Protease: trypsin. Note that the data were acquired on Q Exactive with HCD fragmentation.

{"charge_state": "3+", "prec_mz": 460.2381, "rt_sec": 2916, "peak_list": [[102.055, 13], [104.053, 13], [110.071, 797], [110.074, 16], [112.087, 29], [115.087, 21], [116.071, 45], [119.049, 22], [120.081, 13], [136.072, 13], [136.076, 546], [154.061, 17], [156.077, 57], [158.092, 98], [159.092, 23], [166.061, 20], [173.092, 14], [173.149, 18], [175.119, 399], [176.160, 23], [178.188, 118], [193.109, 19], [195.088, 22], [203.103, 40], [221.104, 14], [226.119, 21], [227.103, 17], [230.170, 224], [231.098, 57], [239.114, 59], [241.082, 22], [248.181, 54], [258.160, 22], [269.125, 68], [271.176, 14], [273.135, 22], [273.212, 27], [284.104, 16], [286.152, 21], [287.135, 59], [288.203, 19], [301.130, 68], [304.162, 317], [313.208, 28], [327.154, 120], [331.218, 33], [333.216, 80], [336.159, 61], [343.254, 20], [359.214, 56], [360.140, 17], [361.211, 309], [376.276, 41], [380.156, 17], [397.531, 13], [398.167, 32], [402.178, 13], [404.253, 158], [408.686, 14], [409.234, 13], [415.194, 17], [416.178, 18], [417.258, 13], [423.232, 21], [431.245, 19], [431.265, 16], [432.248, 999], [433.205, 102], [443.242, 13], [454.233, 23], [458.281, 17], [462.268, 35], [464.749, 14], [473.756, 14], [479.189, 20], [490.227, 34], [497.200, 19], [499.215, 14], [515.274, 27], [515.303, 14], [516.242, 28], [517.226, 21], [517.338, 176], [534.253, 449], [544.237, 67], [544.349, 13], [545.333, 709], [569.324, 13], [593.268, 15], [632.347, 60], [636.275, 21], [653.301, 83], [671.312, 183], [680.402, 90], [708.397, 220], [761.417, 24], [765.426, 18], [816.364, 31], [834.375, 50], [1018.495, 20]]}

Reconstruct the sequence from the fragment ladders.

Neutral mass 1377.692 Da (precursor m/z 460.2381, 3+).

With water plus a proton (19.018) as the starting point, the y ladder from the C-terminus reads:
y1 175.119: +156.101 = R
y2 304.162: +129.043 = E
y3 433.205: +129.043 = E
y4 534.253: +101.048 = T
y5 671.312: +137.059 = H
y6 834.375: +163.063 = Y
y8 1018.495: +184.120 = possibly A + L/I (order not shown)
MH+ minus the last y ion: 360.20 = M with the terminal +229.16

b series | from N-terminus | start H+ (1.007):
b1 361.211: +360.204 = M with the terminal +229.16
b2 432.248: +71.037 = A
b3 545.333: +113.085 = L/I
b4 708.397: +163.064 = Y

Match = [TMT6plex]-MALYHTEER, mass (calc.) = 1377.691 Da. Telling L from I takes more than these masses.

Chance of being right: 0.99
Interpreted peaks: 102.055 [E immonium] | 104.053 [M immonium] | 110.071 [H immonium] | 112.087 [R-17 immonium] | 136.076 [Y immonium] | 158.092 [y1-17] | 175.119 [y1] | 203.103 [int. TE-28] | 221.104 [int. HT-18] | 230.170 [intact tag] | 231.098 [int. TE] | 239.114 [int. HT] | 273.135 [int. YH-28] | 286.152 [y2-18] | 287.135 [y2-17] | 301.130 [int. YH] | 304.162 [y2] | 327.154 [y5-18^2] | 333.216 [a1] | 336.159 [y5^2] | 360.140 [int. TEE] | 361.211 [b1] | 402.178 [int. YHT] | 404.253 [a2] | 408.686 [y6-18^2] | 415.194 [y3-18] | 416.178 [y3-17] | 423.232 [b5^2] | 432.248 [b2] | 433.205 [y3] | 454.233 [precursor-18^3] | 464.749 [b6-18^2] | 473.756 [b6^2] | 497.200 [int. HTEE] | 516.242 [y4-18] | 517.226 [y4-17] | 517.338 [a3] | 534.253 [y4] | 545.333 [b3] | 653.301 [y5-18] | 671.312 [y5] | 680.402 [a4] | 708.397 [b4] | 816.364 [y6-18] | 834.375 [y6] | 1018.495 [y8]